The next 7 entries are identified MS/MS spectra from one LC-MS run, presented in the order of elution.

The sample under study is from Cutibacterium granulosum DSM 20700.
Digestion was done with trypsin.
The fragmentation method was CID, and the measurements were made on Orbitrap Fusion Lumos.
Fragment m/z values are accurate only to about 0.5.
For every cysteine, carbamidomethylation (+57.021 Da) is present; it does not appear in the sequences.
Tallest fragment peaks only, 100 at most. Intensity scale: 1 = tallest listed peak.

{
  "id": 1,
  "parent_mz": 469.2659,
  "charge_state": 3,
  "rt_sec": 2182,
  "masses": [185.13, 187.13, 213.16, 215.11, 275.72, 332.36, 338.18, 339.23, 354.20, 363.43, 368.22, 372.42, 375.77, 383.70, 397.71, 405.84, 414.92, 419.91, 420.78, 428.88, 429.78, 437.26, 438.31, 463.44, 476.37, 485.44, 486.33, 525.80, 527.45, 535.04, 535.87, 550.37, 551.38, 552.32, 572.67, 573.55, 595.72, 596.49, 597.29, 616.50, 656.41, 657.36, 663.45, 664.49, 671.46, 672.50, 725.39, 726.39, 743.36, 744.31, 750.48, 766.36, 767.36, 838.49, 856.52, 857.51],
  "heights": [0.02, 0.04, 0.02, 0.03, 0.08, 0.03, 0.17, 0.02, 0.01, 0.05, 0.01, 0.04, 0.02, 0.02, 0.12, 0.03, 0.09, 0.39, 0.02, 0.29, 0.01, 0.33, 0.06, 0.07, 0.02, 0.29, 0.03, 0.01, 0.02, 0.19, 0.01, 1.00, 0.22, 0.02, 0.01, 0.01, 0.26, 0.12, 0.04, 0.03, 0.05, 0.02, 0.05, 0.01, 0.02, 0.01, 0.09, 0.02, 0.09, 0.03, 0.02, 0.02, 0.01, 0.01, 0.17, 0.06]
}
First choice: RLGAEESIIVYR
Match probability: 0.99
Theoretical neutral mass: 1404.7725 Da
Ion assignments: y4++ at 275.72 | y5++ at 332.36 | y2 at 338.18 | b7++ at 372.42 | b8-H2O++ at 419.91 | b8++ at 428.88 | y3 at 437.26 | y3 isotope at 438.31 | b9-H2O++ at 476.37 | b9++ at 485.44 | b5 at 527.45 | b10++ at 535.04 | y4 at 550.37 | y4 isotope at 551.38 | b6 at 656.41 | b6 isotope at 657.36 | y5 at 663.45 | y5 isotope at 664.49 | b7-H2O at 725.39 | b7 at 743.36 | b7 isotope at 744.31 | y6 at 750.48 | b8 at 856.52 | b8 isotope at 857.51

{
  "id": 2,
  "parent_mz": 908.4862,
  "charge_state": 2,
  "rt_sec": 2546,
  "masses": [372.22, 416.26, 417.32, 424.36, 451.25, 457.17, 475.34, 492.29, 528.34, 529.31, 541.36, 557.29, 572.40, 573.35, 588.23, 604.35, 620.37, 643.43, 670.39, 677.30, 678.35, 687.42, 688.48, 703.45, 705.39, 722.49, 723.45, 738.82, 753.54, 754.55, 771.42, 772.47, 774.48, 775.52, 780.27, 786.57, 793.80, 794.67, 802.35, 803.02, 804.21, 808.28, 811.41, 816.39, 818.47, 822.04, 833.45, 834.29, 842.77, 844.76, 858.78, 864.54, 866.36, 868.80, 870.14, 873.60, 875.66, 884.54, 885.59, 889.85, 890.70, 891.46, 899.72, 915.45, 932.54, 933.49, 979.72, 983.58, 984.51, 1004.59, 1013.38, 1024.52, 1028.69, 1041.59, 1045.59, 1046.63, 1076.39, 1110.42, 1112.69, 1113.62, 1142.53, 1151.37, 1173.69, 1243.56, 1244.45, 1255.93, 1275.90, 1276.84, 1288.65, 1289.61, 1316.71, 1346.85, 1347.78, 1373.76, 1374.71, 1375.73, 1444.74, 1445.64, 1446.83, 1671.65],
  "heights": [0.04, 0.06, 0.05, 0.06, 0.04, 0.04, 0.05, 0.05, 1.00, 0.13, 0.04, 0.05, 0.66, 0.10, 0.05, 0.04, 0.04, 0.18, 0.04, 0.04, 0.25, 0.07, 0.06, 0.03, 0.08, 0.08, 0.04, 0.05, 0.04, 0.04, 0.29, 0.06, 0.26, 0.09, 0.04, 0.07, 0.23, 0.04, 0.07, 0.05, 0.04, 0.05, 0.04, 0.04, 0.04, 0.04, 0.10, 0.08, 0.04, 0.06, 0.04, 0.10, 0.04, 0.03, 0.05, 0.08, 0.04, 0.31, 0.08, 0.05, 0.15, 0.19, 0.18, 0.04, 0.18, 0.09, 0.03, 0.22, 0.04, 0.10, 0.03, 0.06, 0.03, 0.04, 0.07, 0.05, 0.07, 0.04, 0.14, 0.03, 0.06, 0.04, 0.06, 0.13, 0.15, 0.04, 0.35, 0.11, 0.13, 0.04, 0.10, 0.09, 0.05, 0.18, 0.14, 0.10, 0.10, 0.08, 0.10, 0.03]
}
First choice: LVQEAYEVLQDPQKR
Match probability: 0.99
Theoretical neutral mass: 1814.9527 Da | Organism: Cutibacterium granulosum
Ion assignments: y8++ at 492.29 | y4 at 528.34 | y4 isotope at 529.31 | b5 at 541.36 | y5 at 643.43 | b6-NH3 at 687.42 | y6-H2O at 753.54 | y6 at 771.42 | y6 isotope at 772.47 | b7-NH3 at 816.39 | b7 at 833.45 | y7 at 884.54 | y7 isotope at 885.59 | parent-H2O++ at 899.72 | b8-NH3 at 915.45 | b8 at 932.54 | b8 isotope at 933.49 | y8 at 983.58 | y8 isotope at 984.51 | b9 at 1045.59 | b9 isotope at 1046.63 | y9 at 1112.69 | y9 isotope at 1113.62 | b10 at 1173.69 | y10 at 1275.90 | y10 isotope at 1276.84 | b11 at 1288.65 | b11 isotope at 1289.61 | y11 at 1346.85 | y11 isotope at 1347.78

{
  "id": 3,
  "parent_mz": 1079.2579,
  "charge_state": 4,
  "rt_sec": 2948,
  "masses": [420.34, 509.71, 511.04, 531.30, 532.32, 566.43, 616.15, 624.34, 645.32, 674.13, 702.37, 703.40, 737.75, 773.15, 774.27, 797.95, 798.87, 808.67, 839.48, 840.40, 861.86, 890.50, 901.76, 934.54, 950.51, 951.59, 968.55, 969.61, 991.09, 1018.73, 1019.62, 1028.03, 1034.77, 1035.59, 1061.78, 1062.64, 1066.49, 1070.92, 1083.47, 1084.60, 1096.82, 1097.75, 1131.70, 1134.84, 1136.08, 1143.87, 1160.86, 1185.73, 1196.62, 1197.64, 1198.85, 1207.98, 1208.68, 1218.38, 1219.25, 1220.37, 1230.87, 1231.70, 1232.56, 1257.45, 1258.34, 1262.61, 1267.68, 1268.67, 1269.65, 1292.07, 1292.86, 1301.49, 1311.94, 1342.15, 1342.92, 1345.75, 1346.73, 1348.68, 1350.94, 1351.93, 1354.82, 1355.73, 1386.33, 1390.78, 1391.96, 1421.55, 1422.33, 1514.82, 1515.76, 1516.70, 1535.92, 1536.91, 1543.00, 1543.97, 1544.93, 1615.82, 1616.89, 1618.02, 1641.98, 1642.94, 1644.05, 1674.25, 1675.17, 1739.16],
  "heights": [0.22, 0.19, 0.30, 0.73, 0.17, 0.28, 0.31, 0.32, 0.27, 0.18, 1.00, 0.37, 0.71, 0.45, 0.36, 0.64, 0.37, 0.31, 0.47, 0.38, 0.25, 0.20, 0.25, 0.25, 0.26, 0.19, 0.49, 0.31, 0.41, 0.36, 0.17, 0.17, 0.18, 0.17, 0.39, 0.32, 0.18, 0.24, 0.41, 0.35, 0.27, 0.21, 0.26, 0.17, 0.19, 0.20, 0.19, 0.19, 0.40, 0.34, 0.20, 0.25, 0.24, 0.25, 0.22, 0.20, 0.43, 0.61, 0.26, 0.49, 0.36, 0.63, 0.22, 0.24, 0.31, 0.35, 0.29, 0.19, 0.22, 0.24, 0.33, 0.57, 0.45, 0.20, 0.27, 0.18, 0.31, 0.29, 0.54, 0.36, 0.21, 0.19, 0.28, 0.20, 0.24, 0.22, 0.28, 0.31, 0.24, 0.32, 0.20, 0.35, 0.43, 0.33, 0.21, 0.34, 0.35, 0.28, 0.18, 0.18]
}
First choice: GSTHQLHEQLVDGAASTFDKYQVSVTCSAIDEHGNPTGEK
Match probability: 0.99
Theoretical neutral mass: 4312.9931 Da
Ion assignments: y8++ at 420.34 | b9++ at 509.71 | y5 at 531.30 | y5 isotope at 532.32 | b10++ at 566.43 | b11++ at 616.15 | b6 at 624.34 | y6 at 645.32 | y7 at 702.37 | y7 isotope at 703.40 | b15++ at 773.15 | y15++ at 808.67 | y8 at 839.48 | b8 at 890.50 | y17++ at 901.76 | b26+++ at 934.54 | y9-H2O at 950.51 | y9-H2O isotope at 951.59 | y9 at 968.55 | y9 isotope at 969.61 | y10-NH3 at 1066.49 | y10 at 1083.47 | y10 isotope at 1084.60 | y20++ at 1096.82 | b10 at 1131.70 | b21-H2O++ at 1134.84 | b21++ at 1143.87 | y21++ at 1160.86 | y11 at 1196.62 | y11 isotope at 1197.64 | b22++ at 1207.98 | y22++ at 1218.38 | b23++ at 1257.45 | y12 at 1267.68 | y35+++ at 1268.67 | y24++ at 1342.15 | b12 at 1345.75 | b12 isotope at 1346.73 | y13 at 1354.82 | y13 isotope at 1355.73 | y26++ at 1421.55 | y14 at 1514.82 | y29++ at 1543.00 | y15 at 1615.82

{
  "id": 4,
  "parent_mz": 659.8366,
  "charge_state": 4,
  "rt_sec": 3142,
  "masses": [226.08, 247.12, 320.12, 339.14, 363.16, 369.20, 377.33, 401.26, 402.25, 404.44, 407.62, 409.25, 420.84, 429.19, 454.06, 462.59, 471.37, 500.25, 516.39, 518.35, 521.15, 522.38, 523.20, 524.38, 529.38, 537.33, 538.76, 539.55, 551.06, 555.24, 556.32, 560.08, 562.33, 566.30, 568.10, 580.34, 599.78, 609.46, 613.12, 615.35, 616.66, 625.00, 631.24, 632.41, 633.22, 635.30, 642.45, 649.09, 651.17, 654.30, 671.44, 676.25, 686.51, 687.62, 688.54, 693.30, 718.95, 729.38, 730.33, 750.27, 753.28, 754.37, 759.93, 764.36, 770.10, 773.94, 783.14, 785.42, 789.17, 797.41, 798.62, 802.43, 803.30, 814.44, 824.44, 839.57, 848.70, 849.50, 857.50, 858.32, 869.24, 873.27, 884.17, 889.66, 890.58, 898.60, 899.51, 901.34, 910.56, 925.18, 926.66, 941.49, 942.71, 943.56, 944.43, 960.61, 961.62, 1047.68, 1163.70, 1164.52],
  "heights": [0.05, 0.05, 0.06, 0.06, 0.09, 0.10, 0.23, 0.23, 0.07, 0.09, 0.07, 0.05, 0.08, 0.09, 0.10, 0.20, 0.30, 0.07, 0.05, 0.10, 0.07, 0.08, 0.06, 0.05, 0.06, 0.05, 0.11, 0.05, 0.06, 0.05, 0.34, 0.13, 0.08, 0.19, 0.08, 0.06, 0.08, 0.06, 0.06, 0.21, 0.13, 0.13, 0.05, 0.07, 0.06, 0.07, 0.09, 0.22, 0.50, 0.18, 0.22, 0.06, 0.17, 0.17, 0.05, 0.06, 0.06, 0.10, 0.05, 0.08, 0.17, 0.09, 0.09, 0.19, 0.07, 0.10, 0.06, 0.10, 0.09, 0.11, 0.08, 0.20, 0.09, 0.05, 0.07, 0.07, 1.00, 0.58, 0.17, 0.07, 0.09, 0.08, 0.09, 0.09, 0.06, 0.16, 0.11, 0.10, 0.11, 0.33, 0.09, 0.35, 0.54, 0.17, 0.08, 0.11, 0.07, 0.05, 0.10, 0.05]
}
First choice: KHSGLMVSTPVSAAMVAALDDDGHVK
Match probability: 0.99
Theoretical neutral mass: 2635.3098 Da | Organism: Cutibacterium granulosum
Ion assignments: b7++ at 377.33 | b8++ at 420.84 | b9++ at 471.37 | y5-H2O at 537.33 | y5 at 555.24 | b6 at 654.30 | y13++ at 671.44 | y15++ at 750.27 | b7 at 753.28 | b7 isotope at 754.37 | y7 at 785.42 | y17++ at 848.70 | y8 at 898.60 | y8 isotope at 899.51 | b19++ at 926.66 | b9 at 941.49 | y19++ at 942.71

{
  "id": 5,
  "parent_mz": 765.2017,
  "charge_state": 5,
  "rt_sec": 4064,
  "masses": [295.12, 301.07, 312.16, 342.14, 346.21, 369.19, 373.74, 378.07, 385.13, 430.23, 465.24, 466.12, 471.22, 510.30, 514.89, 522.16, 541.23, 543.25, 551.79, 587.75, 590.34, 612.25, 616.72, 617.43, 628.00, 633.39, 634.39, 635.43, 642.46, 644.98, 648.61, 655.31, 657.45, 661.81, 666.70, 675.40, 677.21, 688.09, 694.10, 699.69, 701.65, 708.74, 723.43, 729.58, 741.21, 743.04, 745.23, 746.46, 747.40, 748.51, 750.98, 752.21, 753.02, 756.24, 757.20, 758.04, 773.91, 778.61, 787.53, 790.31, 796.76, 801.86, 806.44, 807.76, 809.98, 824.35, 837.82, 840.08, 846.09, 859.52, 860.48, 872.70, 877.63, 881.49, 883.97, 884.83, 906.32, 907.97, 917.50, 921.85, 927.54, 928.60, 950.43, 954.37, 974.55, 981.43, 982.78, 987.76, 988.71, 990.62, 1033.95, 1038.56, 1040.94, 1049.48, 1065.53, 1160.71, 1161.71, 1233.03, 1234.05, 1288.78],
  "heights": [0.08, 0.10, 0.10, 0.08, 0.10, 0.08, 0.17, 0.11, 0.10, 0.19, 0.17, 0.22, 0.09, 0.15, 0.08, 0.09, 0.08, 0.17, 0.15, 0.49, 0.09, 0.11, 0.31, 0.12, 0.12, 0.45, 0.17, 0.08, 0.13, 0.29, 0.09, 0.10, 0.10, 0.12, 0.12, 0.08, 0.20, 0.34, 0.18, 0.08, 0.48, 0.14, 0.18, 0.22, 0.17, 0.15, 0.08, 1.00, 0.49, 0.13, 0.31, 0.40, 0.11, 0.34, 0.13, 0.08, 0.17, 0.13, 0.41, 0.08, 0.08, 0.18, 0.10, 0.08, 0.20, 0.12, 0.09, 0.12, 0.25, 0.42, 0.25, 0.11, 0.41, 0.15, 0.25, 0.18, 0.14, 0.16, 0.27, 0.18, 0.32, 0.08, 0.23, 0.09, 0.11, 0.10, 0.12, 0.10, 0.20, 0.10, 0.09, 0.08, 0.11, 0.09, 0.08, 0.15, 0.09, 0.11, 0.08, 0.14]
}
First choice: HIDVPALLDQADLTATSVEPWRPQQLPGGLQHYR
Match probability: 0.99
Theoretical neutral mass: 3820.9649 Da | Organism: Cutibacterium granulosum
Ion assignments: b7++ at 373.74 | b4 at 465.24 | b10++ at 551.79 | b11++ at 587.75 | b6 at 633.39 | b6 isotope at 634.39 | b12++ at 644.98 | y17+++ at 688.09 | b13++ at 701.65 | b7 at 746.46 | b7 isotope at 747.40 | b14++ at 752.21 | b15++ at 787.53 | b8 at 859.52 | b8 isotope at 860.48 | b17++ at 881.49 | y8 at 927.54 | y8 isotope at 928.60 | b9 at 974.55 | y18-H2O++ at 1065.53 | y20++ at 1160.71 | b12 at 1288.78

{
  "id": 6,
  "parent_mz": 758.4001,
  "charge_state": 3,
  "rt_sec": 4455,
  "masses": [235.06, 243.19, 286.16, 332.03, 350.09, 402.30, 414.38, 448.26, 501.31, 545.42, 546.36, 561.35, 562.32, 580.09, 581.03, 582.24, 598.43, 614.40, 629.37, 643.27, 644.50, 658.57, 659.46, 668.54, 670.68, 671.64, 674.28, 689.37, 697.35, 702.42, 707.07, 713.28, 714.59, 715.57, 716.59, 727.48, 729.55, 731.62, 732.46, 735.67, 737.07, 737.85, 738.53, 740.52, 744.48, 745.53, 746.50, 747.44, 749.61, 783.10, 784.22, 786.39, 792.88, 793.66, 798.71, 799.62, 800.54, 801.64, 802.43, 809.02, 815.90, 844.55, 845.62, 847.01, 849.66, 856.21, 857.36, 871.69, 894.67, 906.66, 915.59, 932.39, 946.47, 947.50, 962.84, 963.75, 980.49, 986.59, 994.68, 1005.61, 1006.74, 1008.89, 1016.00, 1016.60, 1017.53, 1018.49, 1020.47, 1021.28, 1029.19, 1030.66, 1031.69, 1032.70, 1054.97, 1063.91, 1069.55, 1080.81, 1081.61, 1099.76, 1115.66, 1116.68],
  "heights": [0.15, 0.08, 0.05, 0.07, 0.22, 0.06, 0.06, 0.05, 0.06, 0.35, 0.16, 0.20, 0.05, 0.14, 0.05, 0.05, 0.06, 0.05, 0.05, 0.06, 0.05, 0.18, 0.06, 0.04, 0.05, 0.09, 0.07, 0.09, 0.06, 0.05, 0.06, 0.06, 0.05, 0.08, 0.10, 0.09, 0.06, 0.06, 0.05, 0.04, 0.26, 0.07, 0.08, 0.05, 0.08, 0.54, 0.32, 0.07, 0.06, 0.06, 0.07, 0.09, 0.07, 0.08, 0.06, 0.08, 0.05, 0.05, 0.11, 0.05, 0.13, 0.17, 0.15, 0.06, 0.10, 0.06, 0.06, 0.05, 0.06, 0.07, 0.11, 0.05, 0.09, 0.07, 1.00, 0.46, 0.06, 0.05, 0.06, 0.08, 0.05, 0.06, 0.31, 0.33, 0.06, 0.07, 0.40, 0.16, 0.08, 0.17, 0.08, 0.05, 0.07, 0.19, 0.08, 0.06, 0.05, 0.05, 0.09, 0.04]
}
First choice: M[Oxidation]SDPELIEAIKDAVSIPVMAK
Match probability: 0.99
Theoretical neutral mass: 2272.1695 Da | Organism: Cutibacterium granulosum
Ion assignments: b2 at 235.06 | b3 at 350.09 | y4 at 448.26 | y5 at 545.42 | y5 isotope at 546.36 | y11++ at 580.09 | y6 at 658.57 | y6 isotope at 659.46 | b6 at 689.37 | b13++ at 715.57 | y7-H2O or y14-H2O++ at 727.48 | y7 at 745.53 | y7 isotope at 746.50 | b7 at 802.43 | y8 at 844.55 | y16++ at 849.66 | y9 at 915.59 | y18++ at 962.84 | y19++ at 1020.47 | y10 at 1030.66 | y10 isotope at 1031.69 | y20++ or b20++ at 1063.91 | b10 at 1115.66 | b10 isotope at 1116.68

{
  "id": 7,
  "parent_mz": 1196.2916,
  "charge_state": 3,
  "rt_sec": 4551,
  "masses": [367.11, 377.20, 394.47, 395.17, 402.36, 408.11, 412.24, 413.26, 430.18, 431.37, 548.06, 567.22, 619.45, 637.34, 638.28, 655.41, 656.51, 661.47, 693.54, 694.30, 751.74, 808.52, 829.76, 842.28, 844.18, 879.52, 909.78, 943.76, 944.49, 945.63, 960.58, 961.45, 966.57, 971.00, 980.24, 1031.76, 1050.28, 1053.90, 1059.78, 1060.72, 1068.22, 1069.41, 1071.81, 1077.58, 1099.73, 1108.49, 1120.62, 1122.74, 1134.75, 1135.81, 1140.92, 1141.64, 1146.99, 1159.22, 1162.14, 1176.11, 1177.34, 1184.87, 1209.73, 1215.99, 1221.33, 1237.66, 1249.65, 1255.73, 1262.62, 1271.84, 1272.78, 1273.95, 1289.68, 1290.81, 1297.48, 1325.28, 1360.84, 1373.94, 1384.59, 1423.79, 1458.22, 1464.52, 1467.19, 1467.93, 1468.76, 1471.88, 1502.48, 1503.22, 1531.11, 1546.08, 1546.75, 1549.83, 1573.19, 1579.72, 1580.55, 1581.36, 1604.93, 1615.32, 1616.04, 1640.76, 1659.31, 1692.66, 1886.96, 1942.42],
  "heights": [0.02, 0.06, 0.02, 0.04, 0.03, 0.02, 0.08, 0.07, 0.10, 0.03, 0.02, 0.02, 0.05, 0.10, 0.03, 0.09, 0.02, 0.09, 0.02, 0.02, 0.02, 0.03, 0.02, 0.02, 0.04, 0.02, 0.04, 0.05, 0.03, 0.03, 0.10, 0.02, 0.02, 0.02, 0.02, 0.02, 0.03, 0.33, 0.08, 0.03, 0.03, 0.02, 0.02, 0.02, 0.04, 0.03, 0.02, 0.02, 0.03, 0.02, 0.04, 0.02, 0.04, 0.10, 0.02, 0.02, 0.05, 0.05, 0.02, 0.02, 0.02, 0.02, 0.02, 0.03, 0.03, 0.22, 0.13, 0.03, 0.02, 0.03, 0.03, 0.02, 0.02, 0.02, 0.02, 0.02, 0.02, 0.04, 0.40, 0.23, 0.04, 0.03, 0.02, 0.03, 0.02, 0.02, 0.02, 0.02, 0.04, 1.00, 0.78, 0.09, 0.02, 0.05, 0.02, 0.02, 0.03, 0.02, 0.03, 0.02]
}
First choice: GLTSAPGAPEQLDAGALAAHWTSLPDVGLEPLYLR
Match probability: 0.99
Theoretical neutral mass: 3585.8467 Da
Ion assignments: b5-H2O at 412.24 | b5 at 430.18 | b5 isotope at 431.37 | b8-H2O at 637.34 | b8-H2O isotope at 638.28 | b8 at 655.41 | b8 isotope at 656.51 | y5 at 661.47 | y8 at 960.58 | y8 isotope at 961.45 | y9 at 1059.78 | y9 isotope at 1060.72 | b12 at 1122.74 | b13 at 1237.66 | y11 at 1271.84 | y11 isotope at 1272.78 | y24++ at 1289.68 | y27++ at 1467.19 | y13 at 1471.88 | b17 at 1549.83 | y30++ at 1579.72